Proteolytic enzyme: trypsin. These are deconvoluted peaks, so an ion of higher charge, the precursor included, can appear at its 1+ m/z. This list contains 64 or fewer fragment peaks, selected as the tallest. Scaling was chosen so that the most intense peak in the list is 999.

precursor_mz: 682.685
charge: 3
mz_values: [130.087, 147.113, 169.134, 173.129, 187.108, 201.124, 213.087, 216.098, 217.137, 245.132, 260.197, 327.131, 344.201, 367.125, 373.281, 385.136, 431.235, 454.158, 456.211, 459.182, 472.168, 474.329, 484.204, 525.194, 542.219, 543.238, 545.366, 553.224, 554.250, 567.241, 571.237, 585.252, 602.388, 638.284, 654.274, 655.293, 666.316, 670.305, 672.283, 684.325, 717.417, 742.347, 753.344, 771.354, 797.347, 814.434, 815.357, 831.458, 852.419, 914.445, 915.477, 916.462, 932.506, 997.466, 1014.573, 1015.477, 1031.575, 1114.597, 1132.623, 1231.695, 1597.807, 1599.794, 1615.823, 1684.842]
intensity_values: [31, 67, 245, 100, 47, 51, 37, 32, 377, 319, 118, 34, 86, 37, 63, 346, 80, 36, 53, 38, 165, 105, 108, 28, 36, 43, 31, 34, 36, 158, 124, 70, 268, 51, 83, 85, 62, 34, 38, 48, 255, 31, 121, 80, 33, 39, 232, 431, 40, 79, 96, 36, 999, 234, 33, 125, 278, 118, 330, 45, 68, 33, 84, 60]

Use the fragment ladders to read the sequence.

The precursor's neutral mass is 2045.033 Da, given m/z 682.685 and charge 3+.

y ladder, starting at 19.018 for water plus a proton, read from the C-terminus:
y1 147.113: +128.095 = K
y2 260.197: +113.084 = L/I
y3 373.281: +113.084 = L/I
y4 474.329: +101.048 = T
y5 545.366: +71.037 = A
y6 602.388: +57.022 = G
y7 717.417: +115.029 = D
y8 831.458: +114.041 = N
y9 932.506: +101.048 = T
y10 1031.575: +99.069 = V
y11 1132.623: +101.048 = T
y12 1231.695: +99.072 = V
y 1615.823: +384.128 = an unassigned stretch
Last y ion to whole peptide (MH+): 430.22 = an unassigned stretch

Reading the b ions from the N-terminus, with a proton (1.007) as the start:
b2 245.132: +244.125 = a mass that would fit F + P, or L/I + M
b3 344.201: +99.069 = V
b4 431.235: +87.034 = S
b 815.357: +384.122 = an unassigned stretch
b 1015.477: +200.120 = a mass that would fit L/I + S, or T + V

So far the sequence reads [244.125]VS[384.122]VTVTNDGATLLK, with masses in place of the unread parts. L stands for leucine or isoleucine, which have the same mass.

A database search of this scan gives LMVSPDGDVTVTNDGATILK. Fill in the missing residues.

244.125 = LM (calculated 244.125)
384.122 = PDGD (calculated 384.128)
Peptide mass: 2045.035 Da (calculated).

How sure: confident
Explained peaks: 932.51 y9, 831.46 y8, 217.14 a2, 385.14 PDGD internal, 1132.62 y11, 245.13 b2, 1031.58 y10, 602.39 y6, 717.42 y7, 997.47 b10-H2O, 815.36 b8, 1015.48 b10, 260.20 y2, 484.20 PDGDV internal, 474.33 y4, 173.13 VT-CO internal, 915.48 y9-NH3, 344.20 b3, 1615.82 y16, 431.24 b4, 585.25 PDGDVT internal, 1597.81 y16-H2O, 147.11 y1, 373.28 y3, 1684.84 y17-H2O, 201.12 VT internal, 187.11 VS internal, 1231.70 y12, 814.43 y8-NH3, 213.09 PD internal, 797.35 b8-H2O, 216.10 TN internal, 545.37 y5, 130.09 y1-NH3